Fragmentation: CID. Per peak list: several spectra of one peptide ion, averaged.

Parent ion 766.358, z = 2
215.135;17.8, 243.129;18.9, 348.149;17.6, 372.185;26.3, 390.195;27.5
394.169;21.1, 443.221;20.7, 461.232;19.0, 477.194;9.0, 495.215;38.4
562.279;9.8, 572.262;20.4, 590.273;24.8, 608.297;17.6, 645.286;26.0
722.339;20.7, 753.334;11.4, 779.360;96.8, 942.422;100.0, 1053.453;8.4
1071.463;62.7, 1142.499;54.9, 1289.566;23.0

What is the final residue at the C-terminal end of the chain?
The residue is lysine (K).

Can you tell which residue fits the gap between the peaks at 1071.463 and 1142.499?
Delta = 71.036; match: alanine (A) (residue mass 71.037).

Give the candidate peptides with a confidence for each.
ELFAEYGNITSC(cam)K - 99%

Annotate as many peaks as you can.
a2 at 215.135, b2 at 243.129, int. FAE at 348.149, b3-18 at 372.185, b3 at 390.195, y3 at 394.169, b4-18 at 443.221, b4 at 461.232, y4 at 495.215, a5 at 562.279, b5-18 at 572.262, b5 at 590.273, y5 at 608.297, y11^2+ at 645.286, y6 at 722.339, b6 at 753.334, y7 at 779.360, y8 at 942.422, y9-18 at 1053.453, y9 at 1071.463, y10 at 1142.499, y11 at 1289.566

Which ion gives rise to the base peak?
m/z 942.422 is assigned as y8, that is, the last 8 residues (YGNITSCK), charge 1+.